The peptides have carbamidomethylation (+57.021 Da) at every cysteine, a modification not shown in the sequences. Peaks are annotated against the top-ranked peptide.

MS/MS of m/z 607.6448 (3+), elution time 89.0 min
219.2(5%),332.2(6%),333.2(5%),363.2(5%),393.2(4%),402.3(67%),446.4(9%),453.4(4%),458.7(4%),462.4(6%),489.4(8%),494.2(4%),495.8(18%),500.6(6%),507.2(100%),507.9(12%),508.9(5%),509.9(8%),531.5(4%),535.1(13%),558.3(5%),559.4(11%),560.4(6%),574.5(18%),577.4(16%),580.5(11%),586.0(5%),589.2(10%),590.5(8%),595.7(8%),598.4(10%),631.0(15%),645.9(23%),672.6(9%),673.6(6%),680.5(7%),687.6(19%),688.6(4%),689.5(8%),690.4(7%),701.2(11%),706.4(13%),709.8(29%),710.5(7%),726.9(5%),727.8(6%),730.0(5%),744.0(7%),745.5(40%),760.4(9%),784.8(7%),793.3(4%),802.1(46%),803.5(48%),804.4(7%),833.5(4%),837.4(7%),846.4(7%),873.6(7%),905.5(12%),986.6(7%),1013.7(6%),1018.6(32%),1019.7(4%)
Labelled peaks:
* 363.2 = y_3 +TSR
* 462.4 = y_4 +V
* 577.4 = y_5 +D
* 706.4 = y_6 +E
* 803.5 = y_7 +P
* 402.3 = y_7++
* 458.7 = y_8++ +L
* 580.5 = y_10++ +DK
* 645.9 = y_11++ +M
* 709.8 = y_12++ +Q
* 745.5 = y_13++ +A
* 802.1 = y_14++ +L
* 535.1 = y_14+++
* 219.2 = b_2 +FA
* 332.2 = b_3 +L
* 905.5 = b_8
* 453.4 = b_8++
* 1018.6 = b_9 +L
* 509.9 = b_9++
* 680.5 = b_12++ +PED
* 730.0 = b_13++ +V
* 760.4 = b_7-NH3
* 804.4 = y_7 iso1
* 1019.7 = b_9 iso1
First choice: FALAQMDKLPEDVTSR
ID confidence: 99%
Mods: none
Elemental formula: C79H129N21O26S
Precursor error: -0.7 ppm
Explained intensity: 51%
Backbone bonds with an ion: 11 of 15
From protein: Uncharacterized protein (NWMN_0882, A0A0H3KBW6)
Position in protein: 118-133
Order not shown by the fragments: F1-A2, D7-K8, T14-R16

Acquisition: Sample source (organism): Staphylococcus aureus subsp. aureus str. Newman. Digestion of the proteins employed trypsin. The technique used to fragment the peptides was CID. Fragment masses are of low resolution, good to about 0.5 m/z.